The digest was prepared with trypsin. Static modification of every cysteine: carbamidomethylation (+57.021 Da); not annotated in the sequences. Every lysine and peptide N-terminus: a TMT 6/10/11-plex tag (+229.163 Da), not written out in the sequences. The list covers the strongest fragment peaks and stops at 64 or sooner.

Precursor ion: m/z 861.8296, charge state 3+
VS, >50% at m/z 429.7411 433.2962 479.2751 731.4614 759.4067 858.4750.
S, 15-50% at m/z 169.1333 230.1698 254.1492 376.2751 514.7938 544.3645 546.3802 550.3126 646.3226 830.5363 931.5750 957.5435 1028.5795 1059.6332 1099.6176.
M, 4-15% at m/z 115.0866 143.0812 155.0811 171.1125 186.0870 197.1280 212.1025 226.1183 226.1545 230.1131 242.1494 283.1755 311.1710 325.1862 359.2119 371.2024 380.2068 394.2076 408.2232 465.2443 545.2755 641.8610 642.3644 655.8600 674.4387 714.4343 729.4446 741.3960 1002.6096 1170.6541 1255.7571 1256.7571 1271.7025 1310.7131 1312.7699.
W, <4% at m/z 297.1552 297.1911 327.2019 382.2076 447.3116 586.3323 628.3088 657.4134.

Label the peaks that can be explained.
115.0866 = internal AA-CO, 143.0812 = internal AA, 155.0811 = internal GP, 169.1333 = internal PV-CO, 171.1125 = internal VA, 186.0870 = internal GQ, 197.1280 = internal PV, 212.1025 = internal ATG-H2O, 230.1131 = internal ATG, 230.1698 = tag ion, 242.1494 = internal QI, 254.1492 = internal GPV, 311.1710 = internal GPVG, 325.1862 = internal PVGA, 359.2119 = b1, 376.2751 = y1, 433.2962 = y2, 545.2755 = b3, 546.3802 = y3, 628.3088 = b4-H2O, 646.3226 = b4, 657.4134 = y4-NH3, 674.4387 = y4, 714.4343 = y5-NH3, 731.4614 = y5, 741.3960 = b5-H2O, 759.4067 = b5, 858.4750 = b6, 931.5750 = y7, 957.5435 = b7, 1002.6096 = y8, 1028.5795 = b8, 1059.6332 = y9, 1099.6176 = b9, 1170.6541 = b10, 1255.7571 = y11, 1256.7571 = y11 isotope, 1271.7025 = b11, 1310.7131 = b12-H2O, 1312.7699 = y12

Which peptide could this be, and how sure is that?
1. EGETLVVAAATGPVGATVGQIGK (99%)

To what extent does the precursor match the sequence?
Theoretical m/z = 861.8301, thus error = -0.6 ppm.

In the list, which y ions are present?
y1, y2, y3, y4, y5, y7, y8, y9, y11 and y12.